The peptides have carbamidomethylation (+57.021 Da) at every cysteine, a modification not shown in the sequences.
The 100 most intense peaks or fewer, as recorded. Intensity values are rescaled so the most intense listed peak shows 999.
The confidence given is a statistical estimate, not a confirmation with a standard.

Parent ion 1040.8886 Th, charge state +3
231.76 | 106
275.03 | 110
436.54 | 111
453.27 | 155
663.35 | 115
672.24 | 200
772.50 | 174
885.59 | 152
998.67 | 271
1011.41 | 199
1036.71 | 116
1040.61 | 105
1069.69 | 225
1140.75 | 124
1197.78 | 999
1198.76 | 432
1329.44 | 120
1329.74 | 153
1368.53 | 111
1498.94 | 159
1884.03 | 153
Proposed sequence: NPTDEDPIEILAAEDGSGVGAALIAALTLKR
How sure: 0.90
Formula: C135H226N36O48 | Precursor mass error: +2.9 ppm | Matched intensity: 62% | Observed mass: 3119.644 Da | Stretches of unproven order: N1-D6, P7-E9, A12-V19, A25-R31
Interpreted peaks:
453.27: int(PIEI)
672.24: b6
772.50: y7
885.59: y8
998.67: y9
1011.41: b9
1069.69: y10
1140.75: y11
1197.78: y12
1884.03: y20

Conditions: The specimen is from Verticillium dahliae JR2. The study characterises the four velvet proteins of the plant-pathogenic fungus Verticillium dahliae (Vel1, Vel2, Vel3, Vos1) in development, secondary metabolism and tomato infection. For the proteomics part, GFP-tagged velvet proteins were affinity-purified from vegetative mycelium with GFP-Trap beads and compared with free GFP and wild-type controls to find interaction partners. Conditions of this sample: strain: JR2; material: mycelium; medium: potato dextrose medium; time: 72 h growth; extract: GFP-Trap affinity pull-down. Peptides were produced with trypsin as the protease. Measured on Q Exactive HF. Fragment m/z values are singly charged equivalents where a charge could be assigned, and as recorded otherwise.